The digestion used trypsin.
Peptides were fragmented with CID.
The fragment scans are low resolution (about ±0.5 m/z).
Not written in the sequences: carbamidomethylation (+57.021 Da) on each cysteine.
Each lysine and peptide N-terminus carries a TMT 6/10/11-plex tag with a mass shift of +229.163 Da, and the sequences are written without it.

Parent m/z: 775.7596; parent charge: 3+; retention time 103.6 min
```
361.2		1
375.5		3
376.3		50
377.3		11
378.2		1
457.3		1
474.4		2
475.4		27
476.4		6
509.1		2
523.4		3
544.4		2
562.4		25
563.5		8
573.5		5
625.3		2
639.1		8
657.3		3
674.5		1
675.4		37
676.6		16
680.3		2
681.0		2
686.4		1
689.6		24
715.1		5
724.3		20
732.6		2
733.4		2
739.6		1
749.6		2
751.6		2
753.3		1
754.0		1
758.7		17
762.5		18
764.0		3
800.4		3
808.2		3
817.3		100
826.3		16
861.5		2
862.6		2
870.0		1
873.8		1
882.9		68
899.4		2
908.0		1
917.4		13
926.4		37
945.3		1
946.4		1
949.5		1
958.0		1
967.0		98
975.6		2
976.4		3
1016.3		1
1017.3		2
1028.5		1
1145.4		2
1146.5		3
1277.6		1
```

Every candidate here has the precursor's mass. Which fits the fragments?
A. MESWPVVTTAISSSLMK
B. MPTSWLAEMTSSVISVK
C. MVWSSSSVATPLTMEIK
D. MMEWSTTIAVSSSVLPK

Choice B, MPTSWLAEMTSSVISVK. A count of matched b and y ions gives 3 for A, 10 for B, 6 for C and 5 for D.

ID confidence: 99%
Peaks accounted for: y1 = 376.3, y1 M+1 = 377.3, y2 = 475.4, y2 M+1 = 476.4, y3 = 562.4, y3 M+1 = 563.5, b8++ = 573.5, b9++ = 639.1, y4 = 675.4, y4 M+1 = 676.6, b10++ = 689.6, b11-H2O++ or b11-NH3++ = 724.3, b13-H2O++ = 817.3, b13++ = 826.3, b14++ = 882.9, b15++ = 926.4, b16++ = 975.6